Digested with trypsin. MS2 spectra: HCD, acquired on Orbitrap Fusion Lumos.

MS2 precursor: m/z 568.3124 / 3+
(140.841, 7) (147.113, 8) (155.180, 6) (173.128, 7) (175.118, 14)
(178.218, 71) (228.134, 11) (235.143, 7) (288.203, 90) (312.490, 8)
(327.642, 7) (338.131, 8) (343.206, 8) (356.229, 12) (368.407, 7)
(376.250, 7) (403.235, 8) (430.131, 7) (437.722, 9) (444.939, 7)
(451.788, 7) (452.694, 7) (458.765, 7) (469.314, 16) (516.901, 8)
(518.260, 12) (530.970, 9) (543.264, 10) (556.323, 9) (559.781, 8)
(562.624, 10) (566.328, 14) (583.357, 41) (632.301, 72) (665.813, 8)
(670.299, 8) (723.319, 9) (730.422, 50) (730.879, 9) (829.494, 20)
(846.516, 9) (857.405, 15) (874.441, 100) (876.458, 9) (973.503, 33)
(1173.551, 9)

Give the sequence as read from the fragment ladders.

Neutral mass 1701.915 Da (precursor m/z 568.3124, 3+).

y-ion ladder, read starting at the C-terminus, from H2O plus a proton (19.018):
y1 175.118: +156.100 = R
y2 288.203: +113.085 = L/I
y3 403.235: +115.032 = D
y4 518.260: +115.025 = D
y5 632.301: +114.041 = N
y 874.441: +242.140 = a gap that may be E + L/I, or K + N (this step gives no order)
y 973.503: +99.062 = V
Delta (MH+ - last y): 729.42 = an open gap

The b series goes from the N-terminus, and its starting value is a proton (1.007):
b 356.229: +355.222 = an open gap
b 469.314: +113.085 = L/I
b 583.357: +114.043 = N
b 730.422: +147.065 = F
b 829.494: +99.072 = V

These steps get as far as [355.222]LNFV[242.140]NDDLR, leaving the gaps open. Mass does not tell L from I, so L stands for either.

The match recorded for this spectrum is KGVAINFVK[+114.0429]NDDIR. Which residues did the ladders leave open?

The gap of 355.222 is KGVA, calculated 355.222.
The gap of 242.140 is K[+114.0429], calculated 242.138.
Whole peptide: calculated 1701.916 Da, measured 1701.915.

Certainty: 0.99
What each peak is: 175.12 -> y1, 288.20 -> y2, 403.24 -> y3, 518.26 -> y4, 632.30 -> y5, 874.44 -> y6, 437.72 -> y6^2, 973.50 -> y7, 356.23 -> b4, 469.31 -> b5, 583.36 -> b6, 730.42 -> b7, 829.49 -> b8, 857.41 -> y6-NH3, 566.33 -> b6-NH3, 228.13 -> IN internal